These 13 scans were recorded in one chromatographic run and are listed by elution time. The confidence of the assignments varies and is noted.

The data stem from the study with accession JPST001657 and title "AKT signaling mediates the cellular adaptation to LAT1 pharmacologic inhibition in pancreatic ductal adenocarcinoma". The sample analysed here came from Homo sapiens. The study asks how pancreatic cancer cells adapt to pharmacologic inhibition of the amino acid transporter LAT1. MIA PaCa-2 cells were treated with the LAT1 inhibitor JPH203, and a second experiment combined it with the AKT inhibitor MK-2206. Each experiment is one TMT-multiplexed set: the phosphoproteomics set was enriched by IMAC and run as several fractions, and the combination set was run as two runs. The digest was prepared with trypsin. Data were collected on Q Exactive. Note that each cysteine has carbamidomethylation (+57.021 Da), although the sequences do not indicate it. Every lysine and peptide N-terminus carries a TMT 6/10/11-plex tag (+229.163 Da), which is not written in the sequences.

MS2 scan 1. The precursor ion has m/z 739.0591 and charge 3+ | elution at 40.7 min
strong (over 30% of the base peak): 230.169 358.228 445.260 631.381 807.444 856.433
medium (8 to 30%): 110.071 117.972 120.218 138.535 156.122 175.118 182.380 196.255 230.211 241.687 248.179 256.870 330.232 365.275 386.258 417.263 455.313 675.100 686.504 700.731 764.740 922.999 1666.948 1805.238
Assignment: QSPGSTS[+79.9663]PKPPHTLSR - 65%; or QSPGS[+79.9663]TSPKPPHTLSR - 15%
Positional isomers that this scan does not fully resolve.
Peaks accounted for (first sequence): whole tag 230.17; y7 807.44; y9²⁺ 631.38; b1 358.23; b2 445.26; b7-H3PO4 856.43; y1 175.12; immonium H 110.07; a2 417.26; a1 330.23; internal PK 455.31

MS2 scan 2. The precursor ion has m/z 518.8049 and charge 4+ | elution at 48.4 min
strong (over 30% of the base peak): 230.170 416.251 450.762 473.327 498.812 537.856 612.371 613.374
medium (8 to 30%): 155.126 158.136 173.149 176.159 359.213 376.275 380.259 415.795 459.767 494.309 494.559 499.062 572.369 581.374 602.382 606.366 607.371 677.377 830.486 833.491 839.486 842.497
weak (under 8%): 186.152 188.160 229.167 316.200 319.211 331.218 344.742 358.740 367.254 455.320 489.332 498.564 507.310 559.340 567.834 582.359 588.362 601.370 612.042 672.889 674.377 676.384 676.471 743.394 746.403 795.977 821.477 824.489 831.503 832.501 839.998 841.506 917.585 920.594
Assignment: EKDS[+79.9663]PFKPK - 99%
Modifications: phosphorylation on S4
Intensity explained: 46%
Peaks accounted for: whole tag 230.17; y2 473.33; b3²⁺ 416.25; y5²⁺ 537.86; b4-H3PO4²⁺ 450.76; p-H3PO4⁴⁺ 494.31; y1 376.28; internal PFK 602.38; p-H3PO4⁴⁺ iso1 494.56; b1 359.21; y3²⁺ 415.80; y6-H3PO4²⁺ 572.37; y4²⁺ 489.33; a1 331.22; y2-H2O 455.32; b2²⁺ 358.74; b3 831.50

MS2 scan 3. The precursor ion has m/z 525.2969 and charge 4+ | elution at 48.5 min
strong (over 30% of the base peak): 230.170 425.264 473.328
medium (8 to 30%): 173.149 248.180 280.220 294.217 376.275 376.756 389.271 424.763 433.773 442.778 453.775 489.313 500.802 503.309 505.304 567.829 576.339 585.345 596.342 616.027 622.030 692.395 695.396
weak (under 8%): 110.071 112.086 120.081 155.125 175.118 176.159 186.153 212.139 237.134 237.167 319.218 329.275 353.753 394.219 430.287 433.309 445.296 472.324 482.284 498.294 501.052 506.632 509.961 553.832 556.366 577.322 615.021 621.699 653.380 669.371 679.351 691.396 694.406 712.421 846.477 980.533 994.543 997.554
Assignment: KFDGVEGPRT[+79.9663]PK - 99%
Modifications: phosphorylation on T10
Intensity explained: 56%
Peaks accounted for: b3²⁺ 425.26; whole tag 230.17; y2 473.33; y1 376.28; y9-H3PO4²⁺ 576.34; y6-H3PO4²⁺ 433.77; b4²⁺ 453.78; b6²⁺ 567.83; p-H3PO4⁴⁺ 500.80; b1²⁺ 294.22; b7²⁺ 596.34; b5²⁺ 503.31; p-H3PO4⁴⁺ iso1 501.05; immonium F 120.08; b9³⁺ 482.28; y7-H3PO4²⁺ 498.29; y3-H3PO4 556.37; y2²⁺ 237.17; immonium R-NH3 112.09

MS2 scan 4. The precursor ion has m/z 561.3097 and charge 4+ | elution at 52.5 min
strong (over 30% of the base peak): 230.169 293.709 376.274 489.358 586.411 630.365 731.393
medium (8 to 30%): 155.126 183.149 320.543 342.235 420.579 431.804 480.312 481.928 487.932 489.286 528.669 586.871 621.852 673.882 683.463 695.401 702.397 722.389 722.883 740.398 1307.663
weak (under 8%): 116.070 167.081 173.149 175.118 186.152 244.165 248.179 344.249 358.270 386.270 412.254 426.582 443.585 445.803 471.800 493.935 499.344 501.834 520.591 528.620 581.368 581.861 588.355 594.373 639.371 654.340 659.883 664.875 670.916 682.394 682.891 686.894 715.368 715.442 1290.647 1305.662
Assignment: RKFS[+79.9663]AGGDSDPPLK - 80%; or RKFSAGGDS[+79.9663]DPPLK - 20%
Positional isomers that this scan does not fully resolve.
Peaks accounted for (first sequence): y3 586.41; y1 376.27; y2 489.36; whole tag 230.17; b10-H3PO4²⁺ 731.39; y3²⁺ 293.71; b8-H3PO4²⁺ 630.37; y4²⁺ 342.24; b4-H3PO4²⁺ 480.31; y4 683.46; b9-H3PO4²⁺ 673.88; b10³⁺ 520.59; b1 386.27; b3²⁺ 445.80

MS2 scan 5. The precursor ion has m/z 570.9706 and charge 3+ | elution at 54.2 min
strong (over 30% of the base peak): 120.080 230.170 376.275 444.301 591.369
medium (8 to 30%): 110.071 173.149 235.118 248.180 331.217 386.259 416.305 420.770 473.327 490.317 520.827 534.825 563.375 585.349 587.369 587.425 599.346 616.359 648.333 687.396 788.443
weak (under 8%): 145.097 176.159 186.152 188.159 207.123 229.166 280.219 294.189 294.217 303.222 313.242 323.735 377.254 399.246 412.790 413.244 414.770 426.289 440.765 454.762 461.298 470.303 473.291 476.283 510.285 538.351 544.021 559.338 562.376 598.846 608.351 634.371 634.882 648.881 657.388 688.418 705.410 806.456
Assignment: TIFPHTAGS[+79.9663]NK - 55%; or TIFPHT[+79.9663]AGSNK - 40%
Positional isomers that this scan does not fully resolve.
Peaks accounted for (first sequence): whole tag 230.17; b3 591.37; b2 444.30; y1 376.28; immonium F 120.08; immonium H 110.07; y2 490.32; b1 331.22; y4-H3PO4 616.36; y5-H3PO4 687.40; internal PH 235.12; a3 563.38; y6-H3PO4 788.44; a2 416.31; internal PH-CO 207.12; y2-NH3 473.29; b4 688.42; y3-H3PO4 559.34; b6-H2O²⁺ 454.76; a1 303.22; b2-H2O 426.29; b5²⁺ 413.24

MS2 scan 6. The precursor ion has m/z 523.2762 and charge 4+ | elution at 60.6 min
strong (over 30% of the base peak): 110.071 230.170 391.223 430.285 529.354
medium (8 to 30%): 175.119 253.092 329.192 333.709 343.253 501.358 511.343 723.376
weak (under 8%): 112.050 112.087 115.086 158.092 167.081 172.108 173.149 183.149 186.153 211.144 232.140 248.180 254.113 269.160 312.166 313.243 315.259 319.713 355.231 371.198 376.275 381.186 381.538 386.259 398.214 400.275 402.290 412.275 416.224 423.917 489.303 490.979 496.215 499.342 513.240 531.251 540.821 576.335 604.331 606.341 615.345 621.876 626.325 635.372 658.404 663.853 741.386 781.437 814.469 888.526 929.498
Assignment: LSVHDMKPLDS[+79.9663]PGR - 99%
Modifications: phosphorylation on S11
Intensity explained: 85%
Peaks accounted for: immonium H 110.07; whole tag 230.17; b2 430.29; b3 529.35; b5²⁺ 391.22; y3 329.19; y7-H3PO4 723.38; a3 501.36; y1 175.12; b1 343.25; b4²⁺ 333.71; internal HD 253.09; b3-H2O 511.34; internal DMK 604.33; y4-H3PO4 398.21; y5-H3PO4 513.24; internal PL-CO 183.15; y9-H3PO4²⁺ 606.34; b2-H2O 412.28; a1 315.26; internal HDMK 741.39; y10-H3PO4²⁺ 663.85; b5 781.44; a2 402.29; y1-NH3 158.09; b7³⁺ 423.92; y3-NH3 312.17; y6-H3PO4 626.33; immonium R-NH3 112.09; internal MK 489.30; y8-H3PO4²⁺ 540.82; b7²⁺ 635.37; internal PL 211.14; y2 232.14

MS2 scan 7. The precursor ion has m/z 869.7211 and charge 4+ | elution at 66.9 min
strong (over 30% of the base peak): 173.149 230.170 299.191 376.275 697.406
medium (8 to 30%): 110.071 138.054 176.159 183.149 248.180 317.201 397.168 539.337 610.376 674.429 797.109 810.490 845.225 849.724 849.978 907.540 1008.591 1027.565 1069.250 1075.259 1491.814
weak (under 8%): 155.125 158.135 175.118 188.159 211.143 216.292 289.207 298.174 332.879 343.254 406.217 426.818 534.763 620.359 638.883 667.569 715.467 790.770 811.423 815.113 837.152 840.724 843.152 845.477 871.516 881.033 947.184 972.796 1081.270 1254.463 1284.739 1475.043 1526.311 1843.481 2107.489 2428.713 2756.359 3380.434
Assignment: S[+79.9663]PSGDRPAVGHSGLKPLSGETPLSAYK - 85%
Modifications: phosphorylation on S1
Intensity explained: 48%
Peaks accounted for: whole tag 230.17; y1 376.28; y4 697.41; y6 907.54; y2 539.34; immonium H 110.07; p-H3PO4⁴⁺ 845.23; b1 397.17; y3 610.38; y5 810.49; y12 1491.81; y7 1008.59; internal PLS 298.17; p-H3PO4⁴⁺ iso1 845.48; b6-H3PO4²⁺ 406.22; b6-H3PO4 811.42

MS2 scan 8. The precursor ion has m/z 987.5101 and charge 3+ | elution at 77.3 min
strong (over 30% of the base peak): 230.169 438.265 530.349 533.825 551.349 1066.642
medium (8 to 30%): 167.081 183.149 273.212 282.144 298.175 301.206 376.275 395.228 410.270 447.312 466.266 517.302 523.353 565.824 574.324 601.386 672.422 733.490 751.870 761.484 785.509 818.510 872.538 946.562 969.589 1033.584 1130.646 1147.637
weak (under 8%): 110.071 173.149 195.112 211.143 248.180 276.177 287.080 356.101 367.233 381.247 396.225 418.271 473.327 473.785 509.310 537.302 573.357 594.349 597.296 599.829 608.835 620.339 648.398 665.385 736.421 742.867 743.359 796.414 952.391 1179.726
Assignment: AHLPLGQSNS[+79.9663]CGSVLPPSLAAM[+15.9949]AK - 90%; or AHLPLGQSNSCGS[+79.9663]VLPPSLAAM[+15.9949]AK - 5%
Positional isomers that this scan does not fully resolve.
Modifications: phosphorylation on S10 and oxidation on M22
Intensity explained: 88%
Peaks accounted for (first sequence): b3 551.35; b2 438.27; y9-CH4SO 1066.64; whole tag 230.17; y9-CH4SO²⁺ 533.83; y3-CH4SO 530.35; b1 301.21; y1 376.28; y2 447.31; y4-CH4SO 601.39; a2 410.27; y5-CH4SO 672.42; b5 761.48; b7 946.56; a3 523.35; y8-CH4SO 969.59; y9 1130.65; y9²⁺ 565.82; b8 1033.58; internal PPS 282.14; y7-CH4SO 872.54; internal PPSLA 466.27; internal LPPS 395.23; a5 733.49; b9 1147.64; internal PSL 298.18; b8²⁺ 517.30; a1 273.21; b9²⁺ 574.32; b6 818.51; internal LP-CO 183.15; y6-CH4SO 785.51; b10-H3PO4²⁺ 608.84; internal PLGQ 396.23; y3 594.35; y10-CH4SO 1179.73; b3²⁺ 276.18; y5 736.42; b5²⁺ 381.25; internal PP 195.11; immonium H 110.07; b4 648.40; b7²⁺ 473.79; internal PLGQSN 597.30; internal PPSLAA 537.30; y4 665.39; internal LP 211.14

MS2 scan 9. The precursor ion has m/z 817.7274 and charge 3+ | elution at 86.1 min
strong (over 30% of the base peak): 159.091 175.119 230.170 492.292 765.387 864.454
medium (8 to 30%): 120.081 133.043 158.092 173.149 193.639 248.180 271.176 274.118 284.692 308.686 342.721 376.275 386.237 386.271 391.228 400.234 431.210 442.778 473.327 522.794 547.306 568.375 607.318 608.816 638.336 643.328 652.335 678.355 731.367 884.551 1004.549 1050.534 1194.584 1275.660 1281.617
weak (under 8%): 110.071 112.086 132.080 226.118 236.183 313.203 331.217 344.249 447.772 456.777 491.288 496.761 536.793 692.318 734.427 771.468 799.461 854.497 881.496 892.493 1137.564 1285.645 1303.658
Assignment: RLS[+79.9663]GSSLCSGSWVSADGFLR - 95%
Modifications: phosphorylation on S3
Intensity explained: 67%
Peaks accounted for: y4 492.29; immonium W 159.09; y7 765.39; whole tag 230.17; y1 175.12; y8 864.45; immonium F 120.08; b3-H3PO4²⁺ 284.69; immonium C(cam) 133.04; y9 1050.53; b6-H3PO4²⁺ 400.23; y12 1281.62; y2-NH3 271.18; b1²⁺ 193.64; b3-H3PO4 568.38; y11 1194.58; y5 607.32; b11-H3PO4²⁺ 652.34; y6 678.36; internal SW 274.12; y1-NH3 158.09; b1 386.27; b10-H3PO4²⁺ 608.82; b8-H3PO4²⁺ 536.79; b7-H2O²⁺ 496.76; immonium R-NH3 112.09; b7-H3PO4²⁺ 456.78; b4-H3PO4²⁺ 313.20; b11-H3PO4 1303.66; b6-H3PO4 799.46; b11-H2O²⁺ 692.32; y10 1137.56

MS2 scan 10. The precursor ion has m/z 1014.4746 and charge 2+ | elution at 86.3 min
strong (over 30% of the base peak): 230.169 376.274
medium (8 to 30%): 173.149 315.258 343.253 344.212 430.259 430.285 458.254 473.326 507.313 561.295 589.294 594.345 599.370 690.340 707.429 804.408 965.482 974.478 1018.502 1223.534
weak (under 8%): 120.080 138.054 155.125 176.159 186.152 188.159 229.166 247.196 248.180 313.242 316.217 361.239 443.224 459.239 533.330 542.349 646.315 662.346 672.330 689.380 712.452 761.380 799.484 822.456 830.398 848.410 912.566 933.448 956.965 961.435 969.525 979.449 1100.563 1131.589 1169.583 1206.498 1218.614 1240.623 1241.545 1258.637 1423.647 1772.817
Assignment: NNMTAS[+79.9663]MFDLSMK - 99%
Modifications: phosphorylation on S6
Intensity explained: 62%
Peaks accounted for: whole tag 230.17; y1 376.27; b2 458.25; b1 344.21; y4 707.43; b4 690.34; y3 594.35; b3 589.29; b9-H3PO4 1223.53; a3 561.30; a2 430.26; y2 507.31; p-H3PO4²⁺ 965.48; b6-H3PO4 830.40; b5 761.38; a1 316.22; y5 822.46; b7-H3PO4 961.44; y6 969.53; y8-H3PO4 1169.58; a4 662.35; y9-H3PO4 1240.62; immonium F 120.08; y7 1100.56; b4-H2O 672.33; b11-H3PO4 1423.65

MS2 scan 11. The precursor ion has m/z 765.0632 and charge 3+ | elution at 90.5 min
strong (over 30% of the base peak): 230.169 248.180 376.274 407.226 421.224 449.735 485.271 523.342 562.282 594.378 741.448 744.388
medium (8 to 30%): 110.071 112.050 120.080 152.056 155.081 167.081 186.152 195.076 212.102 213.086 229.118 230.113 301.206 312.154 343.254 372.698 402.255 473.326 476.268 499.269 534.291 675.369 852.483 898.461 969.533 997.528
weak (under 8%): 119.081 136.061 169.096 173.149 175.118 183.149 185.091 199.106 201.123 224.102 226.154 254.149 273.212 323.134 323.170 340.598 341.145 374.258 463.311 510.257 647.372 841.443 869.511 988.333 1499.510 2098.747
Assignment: ATCIS[+79.9663]PGVVETQFAFK - 99%
Modifications: phosphorylation on S5
Intensity explained: 49%
Peaks accounted for: whole tag 230.17; y1 376.27; y2 523.34; b5-H3PO4 744.39; y3 594.38; y4 741.45; b3 562.28; b7-H3PO4 898.46; immonium F 120.08; b2 402.26; b8-H3PO4 997.53; a3 534.29; b4 675.37; b1 301.21; y5-NH3 852.48; a4 647.37; y5 869.51; b6-H3PO4 841.44; a1 273.21; a2 374.26; internal PGV 254.15

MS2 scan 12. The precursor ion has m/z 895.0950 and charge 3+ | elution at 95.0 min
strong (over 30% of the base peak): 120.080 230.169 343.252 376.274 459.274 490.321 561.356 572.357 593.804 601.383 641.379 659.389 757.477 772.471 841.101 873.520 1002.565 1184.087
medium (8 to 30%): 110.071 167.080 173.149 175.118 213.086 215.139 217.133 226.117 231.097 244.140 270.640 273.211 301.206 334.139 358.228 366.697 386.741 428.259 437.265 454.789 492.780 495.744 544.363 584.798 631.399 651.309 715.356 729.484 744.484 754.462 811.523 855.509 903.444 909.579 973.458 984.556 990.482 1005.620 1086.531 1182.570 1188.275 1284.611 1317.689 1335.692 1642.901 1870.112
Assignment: AGTLSITEFADM[+15.9949]LSGNAGGFRS[+79.9663]R - 98%
Modifications: oxidation on M12 and phosphorylation on S22
Intensity explained: 53%
Peaks accounted for: b5 659.39; whole tag 230.17; immonium F 120.08; b6 772.47; b4 572.36; b5-H2O 641.38; b8 1002.57; b3 459.27; b7 873.52; a1 273.21; b11 1335.69; internal TE 231.10; y1 175.12; b6-H2O 754.46; b8-H2O 984.56; b7-H2O 855.51; b1 301.21; y10-H3PO4²⁺ 495.74; y2-H3PO4 244.14; y10-H3PO4 990.48; y7-H3PO4²⁺ 366.70; a4 544.36; b2 358.23; a5 631.40; internal TL 215.14; internal TE-H2O 213.09; y9-H3PO4 903.44; b11-H2O 1317.69; internal FAD 334.14

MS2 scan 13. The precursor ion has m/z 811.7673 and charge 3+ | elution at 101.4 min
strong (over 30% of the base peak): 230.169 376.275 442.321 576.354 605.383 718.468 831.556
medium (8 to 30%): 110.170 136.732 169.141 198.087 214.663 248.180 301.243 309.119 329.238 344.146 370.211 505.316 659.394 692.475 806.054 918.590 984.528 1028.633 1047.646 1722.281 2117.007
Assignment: VLYLLSQLQQS[+79.9663]QM[+15.9949]AEK - 90%; or VLYLLS[+79.9663]QLQQSQM[+15.9949]AEK - 10%
Positional isomers that this scan does not fully resolve.
Modifications: phosphorylation on S11 and oxidation on M13
Intensity explained: 73%
Peaks accounted for (first sequence): b4 718.47; b3 605.38; whole tag 230.17; b2 442.32; y1 376.28; y3 576.35; b5 831.56; y2 505.32; b1 329.24; b7-H2O 1028.63; y4-CH4SO 659.39; a1 301.24; b6 918.59